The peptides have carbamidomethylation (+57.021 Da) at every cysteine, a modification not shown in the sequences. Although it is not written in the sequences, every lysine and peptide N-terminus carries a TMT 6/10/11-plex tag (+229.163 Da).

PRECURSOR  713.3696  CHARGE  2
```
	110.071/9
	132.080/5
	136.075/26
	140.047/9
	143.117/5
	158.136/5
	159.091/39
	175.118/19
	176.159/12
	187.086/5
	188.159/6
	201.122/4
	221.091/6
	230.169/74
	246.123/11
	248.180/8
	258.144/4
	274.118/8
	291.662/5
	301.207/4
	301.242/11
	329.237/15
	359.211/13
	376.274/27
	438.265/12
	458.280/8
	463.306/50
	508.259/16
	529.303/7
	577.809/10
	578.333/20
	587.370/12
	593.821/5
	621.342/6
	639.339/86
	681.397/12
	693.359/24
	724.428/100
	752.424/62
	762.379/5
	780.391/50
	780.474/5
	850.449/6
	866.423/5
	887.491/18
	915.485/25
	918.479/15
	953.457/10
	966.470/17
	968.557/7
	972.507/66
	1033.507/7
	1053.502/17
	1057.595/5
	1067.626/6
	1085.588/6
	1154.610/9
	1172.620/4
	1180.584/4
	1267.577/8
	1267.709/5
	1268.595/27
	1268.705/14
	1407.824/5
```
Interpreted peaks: 230.17 is whole tag, 136.08 is imm(Y), 175.12 is y1, 508.26 is b2, 918.48 is y8, 953.46 is b6, 1033.51 is y9, 621.34 is b3, 866.42 is b5, 1180.58 is b8
Putative peptide: YDLMNSINAR [90%]
Modified residues: only the fixed ones; Chemical formula: C58[13C]4H101N16[15N]O19S; Theoretical neutral mass: 1424.7285 Da; Explained intensity: 16%; Bond coverage: 7 of 9; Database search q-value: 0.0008; From protein: Hydroxysteroid dehydrogenase-like protein 2 (NEMVEDRAFT_v1g184356, A7S138); Protein positions: 117-126; Precursor neutral mass: 1424.725 Da

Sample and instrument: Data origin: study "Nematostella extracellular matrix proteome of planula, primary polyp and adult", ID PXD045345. Organism(s): Nematostella vectensis. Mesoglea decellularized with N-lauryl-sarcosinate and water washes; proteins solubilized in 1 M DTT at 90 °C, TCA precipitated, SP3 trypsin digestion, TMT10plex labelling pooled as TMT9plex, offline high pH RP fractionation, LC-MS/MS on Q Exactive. Conditions of this sample: material: decellularized mesoglea (extracellular matrix). Cleaved with trypsin. The data come from Q Exactive.